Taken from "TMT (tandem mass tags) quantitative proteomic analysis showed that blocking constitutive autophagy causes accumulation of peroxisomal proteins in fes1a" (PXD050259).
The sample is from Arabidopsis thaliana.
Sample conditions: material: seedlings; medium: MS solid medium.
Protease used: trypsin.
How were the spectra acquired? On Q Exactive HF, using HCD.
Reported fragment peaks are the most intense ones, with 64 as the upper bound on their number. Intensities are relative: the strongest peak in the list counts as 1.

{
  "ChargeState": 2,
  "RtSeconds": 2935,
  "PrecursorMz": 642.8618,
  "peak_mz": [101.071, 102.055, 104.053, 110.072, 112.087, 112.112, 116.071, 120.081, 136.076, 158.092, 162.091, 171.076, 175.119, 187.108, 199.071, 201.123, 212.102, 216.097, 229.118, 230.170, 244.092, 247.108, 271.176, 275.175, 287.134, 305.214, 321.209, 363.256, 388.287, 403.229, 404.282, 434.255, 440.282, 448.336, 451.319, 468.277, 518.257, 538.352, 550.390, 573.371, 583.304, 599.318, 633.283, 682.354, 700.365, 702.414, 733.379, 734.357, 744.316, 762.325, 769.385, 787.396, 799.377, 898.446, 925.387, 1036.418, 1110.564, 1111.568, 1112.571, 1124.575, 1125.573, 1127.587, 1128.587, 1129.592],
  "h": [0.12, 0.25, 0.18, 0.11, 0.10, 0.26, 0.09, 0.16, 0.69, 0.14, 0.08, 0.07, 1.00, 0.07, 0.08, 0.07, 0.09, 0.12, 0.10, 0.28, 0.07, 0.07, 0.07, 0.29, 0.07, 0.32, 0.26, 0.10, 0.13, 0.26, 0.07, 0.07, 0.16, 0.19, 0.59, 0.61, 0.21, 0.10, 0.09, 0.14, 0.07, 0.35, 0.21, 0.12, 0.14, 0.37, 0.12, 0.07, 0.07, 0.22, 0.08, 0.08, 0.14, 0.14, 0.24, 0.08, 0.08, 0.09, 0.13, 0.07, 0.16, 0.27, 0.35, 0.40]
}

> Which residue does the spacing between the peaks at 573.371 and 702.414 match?
The gap amounts to 129.043; the matching residue is glutamate (E) at residue mass 129.043.

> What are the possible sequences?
{"[TMTpro]-YDESVVIR": 0.99}

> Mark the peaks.
175.119 is y(1), 136.076 is immonium Y, 468.277 is b(1), 702.414 is y(6), 305.214 is whole tag, 102.055 is immonium E, 440.282 is a(1), 898.446 is b(5), 799.377 is b(4), 573.371 is y(5), 158.092 is y(1)-17, 112.087 is immonium R-17, 583.304 is b(2), 271.176 is y(2)-17